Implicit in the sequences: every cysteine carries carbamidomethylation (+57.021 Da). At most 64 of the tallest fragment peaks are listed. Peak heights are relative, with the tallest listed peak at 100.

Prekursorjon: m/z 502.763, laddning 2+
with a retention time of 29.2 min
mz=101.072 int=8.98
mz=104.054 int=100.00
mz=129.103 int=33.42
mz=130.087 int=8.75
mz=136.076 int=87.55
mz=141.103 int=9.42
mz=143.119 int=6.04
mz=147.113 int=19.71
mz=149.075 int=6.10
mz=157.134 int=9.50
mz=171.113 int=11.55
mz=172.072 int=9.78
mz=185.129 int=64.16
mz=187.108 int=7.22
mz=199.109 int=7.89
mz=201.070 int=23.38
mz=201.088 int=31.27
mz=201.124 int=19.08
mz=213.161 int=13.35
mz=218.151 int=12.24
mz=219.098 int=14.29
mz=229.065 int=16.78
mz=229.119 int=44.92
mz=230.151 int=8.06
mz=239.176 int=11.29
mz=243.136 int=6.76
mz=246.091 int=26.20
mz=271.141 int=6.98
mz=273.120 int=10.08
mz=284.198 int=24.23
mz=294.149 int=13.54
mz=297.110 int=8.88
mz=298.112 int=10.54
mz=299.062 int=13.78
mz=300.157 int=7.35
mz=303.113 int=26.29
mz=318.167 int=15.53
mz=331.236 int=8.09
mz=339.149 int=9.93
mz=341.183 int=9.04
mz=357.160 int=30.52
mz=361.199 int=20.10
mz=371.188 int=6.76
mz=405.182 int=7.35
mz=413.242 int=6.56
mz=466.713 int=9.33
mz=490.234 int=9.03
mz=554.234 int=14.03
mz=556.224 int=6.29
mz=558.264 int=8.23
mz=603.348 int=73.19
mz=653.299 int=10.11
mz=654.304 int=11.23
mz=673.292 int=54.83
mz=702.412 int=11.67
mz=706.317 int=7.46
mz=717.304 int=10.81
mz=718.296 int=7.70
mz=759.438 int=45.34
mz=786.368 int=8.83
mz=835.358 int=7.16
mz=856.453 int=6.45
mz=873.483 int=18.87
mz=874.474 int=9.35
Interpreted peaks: 147.113 -> y_1+ +K | 218.151 -> y_2+ +A | 331.236 -> y_3+ +L | 603.348 -> y_6+ +GSQ | 702.412 -> y_7+ +V | 759.438 -> y_8+ +G | 873.483 -> y_9+ +N | 246.091 -> b_2+ +MN | 303.113 -> b_3+ +G | 129.103 -> y_1-H2O+ | 130.087 -> y_1-NH3+ | 201.124 -> y_2-NH3+ | 856.453 -> y_9-NH3+ | 229.065 -> b_2-NH3+ | 271.141 -> internal NGV | 273.120 -> internal GSQ | 101.072 -> imm. Q | 104.054 -> imm. M
Match: MNGVGSQLAK - confident, 99%
Modified residues: none
Chemical formula: C41H73N13O14S
Monoisotopic mass: 1003.5121 Da
Matched intensity: 38%
Backbone bonds with an ion: 7 of 9
Measured neutral mass: 1003.511 Da

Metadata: The analysed material came from Marchantia polymorpha. Peptides were produced with trypsin as the protease. Spectra were recorded on Q Exactive using HCD fragmentation.